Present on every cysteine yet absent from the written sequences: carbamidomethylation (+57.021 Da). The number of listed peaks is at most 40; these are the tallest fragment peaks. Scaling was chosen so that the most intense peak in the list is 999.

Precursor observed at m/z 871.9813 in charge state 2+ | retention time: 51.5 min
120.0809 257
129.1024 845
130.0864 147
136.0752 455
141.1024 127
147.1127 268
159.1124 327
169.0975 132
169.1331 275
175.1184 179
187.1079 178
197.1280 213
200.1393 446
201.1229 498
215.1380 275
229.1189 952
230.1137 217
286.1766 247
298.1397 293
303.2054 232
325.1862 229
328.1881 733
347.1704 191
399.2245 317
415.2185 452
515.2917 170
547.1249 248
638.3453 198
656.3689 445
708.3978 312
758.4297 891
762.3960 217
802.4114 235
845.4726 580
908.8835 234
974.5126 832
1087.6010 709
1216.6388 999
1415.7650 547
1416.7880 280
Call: DLVAKEIESVENLGVK (confidence 0.99)
Mods: none; Molecular formula: C76H131N19O27; Error: +1.1 ppm; Bond coverage: 10 of 15; From protein: Glutamate synthase (NADPH), homotetrameric (gltA, B0MGB5); Location: 191-206; Measured neutral mass: 1741.948 Da
Fragment matches:
120.0809 257 n/a
129.1024 845 y1-H2O+
130.0864 147 y1-NH3+
136.0752 455 n/a
141.1024 127 n/a
147.1127 268 y1+
159.1124 327 SV-CO internal
169.0975 132 SV-H2O internal
169.1331 275 n/a
175.1184 179 n/a
187.1079 178 SV internal
197.1280 213 n/a
200.1393 446 AK internal
201.1229 498 a2+
215.1380 275 n/a
229.1189 952 b2+
230.1137 217 n/a
286.1766 247 y3-NH3+
298.1397 293 n/a
303.2054 232 y3+
325.1862 229 n/a
328.1881 733 b3+
347.1704 191 n/a
399.2245 317 b4+
415.2185 452 n/a
515.2917 170 n/a
547.1249 248 n/a
638.3453 198 b6-H2O+
656.3689 445 b6+
708.3978 312 y13++
758.4297 891 y7+
762.3960 217 n/a
802.4114 235 n/a
845.4726 580 y8+
908.8835 234 n/a
974.5126 832 y9+
1087.6010 709 y10+
1216.6388 999 y11+
1415.7650 547 y13+
1416.7880 280 n/a

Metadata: Species listed for the study: Anaerostipes caccae and Pseudoramibacter alactolyticus. The sample: material: cells; time: mid-exponential phase. Proteins were cut into peptides with trypsin. Acquisition details: instrument Q Exactive, fragmentation HCD.